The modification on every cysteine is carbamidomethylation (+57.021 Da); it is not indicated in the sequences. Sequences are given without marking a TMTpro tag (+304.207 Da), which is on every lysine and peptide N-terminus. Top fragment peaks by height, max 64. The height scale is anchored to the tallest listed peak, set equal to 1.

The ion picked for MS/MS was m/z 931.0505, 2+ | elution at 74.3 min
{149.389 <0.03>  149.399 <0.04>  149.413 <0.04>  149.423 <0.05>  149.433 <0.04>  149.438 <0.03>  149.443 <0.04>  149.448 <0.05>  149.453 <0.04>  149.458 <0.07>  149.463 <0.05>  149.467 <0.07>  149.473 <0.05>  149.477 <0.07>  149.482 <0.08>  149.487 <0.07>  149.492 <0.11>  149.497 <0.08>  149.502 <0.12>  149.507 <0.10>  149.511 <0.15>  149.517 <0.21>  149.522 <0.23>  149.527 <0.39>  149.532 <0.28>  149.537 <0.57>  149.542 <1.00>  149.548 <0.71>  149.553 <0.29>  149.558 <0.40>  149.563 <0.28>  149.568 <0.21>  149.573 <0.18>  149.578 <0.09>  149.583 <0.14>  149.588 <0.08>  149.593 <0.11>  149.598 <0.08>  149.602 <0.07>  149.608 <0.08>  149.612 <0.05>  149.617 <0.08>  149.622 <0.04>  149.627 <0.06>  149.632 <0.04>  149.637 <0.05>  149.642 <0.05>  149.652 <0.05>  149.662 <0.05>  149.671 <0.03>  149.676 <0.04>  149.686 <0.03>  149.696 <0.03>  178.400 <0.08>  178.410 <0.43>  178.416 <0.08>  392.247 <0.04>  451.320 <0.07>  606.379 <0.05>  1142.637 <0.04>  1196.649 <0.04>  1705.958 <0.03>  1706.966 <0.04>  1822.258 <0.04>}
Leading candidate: SLTIFGTGDTLK (0.90)
Formula: C72[13C]14H143N15[15N]4O25
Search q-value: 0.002
From protein: UPF0415 protein C7orf25 (C7orf25, Q9BPX7)
Order not fixed by the main ion series: L2-T3, F5-D9, T10-L11
Marked peaks:
392.247,b1
451.320,y1
606.379,b3
1142.637,y8
1196.649,b9

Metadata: Material from Homo sapiens was analysed. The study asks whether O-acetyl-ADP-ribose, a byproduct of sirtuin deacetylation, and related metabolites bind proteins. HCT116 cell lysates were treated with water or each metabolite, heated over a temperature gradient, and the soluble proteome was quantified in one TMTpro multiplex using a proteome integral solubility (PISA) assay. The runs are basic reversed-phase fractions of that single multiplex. Sample details: strain: HCT116; material: cell lysate; extract: soluble fraction after 48-58 °C heat gradient; multiplexed treatments: water control, O-acetyl-ADP-ribose, ADP-ribose, nicotinamide, NAD, AMP (1 mM each). Enzyme: trypsin. The measurements used Orbitrap Fusion Lumos as the mass spectrometer and HCD for fragmentation.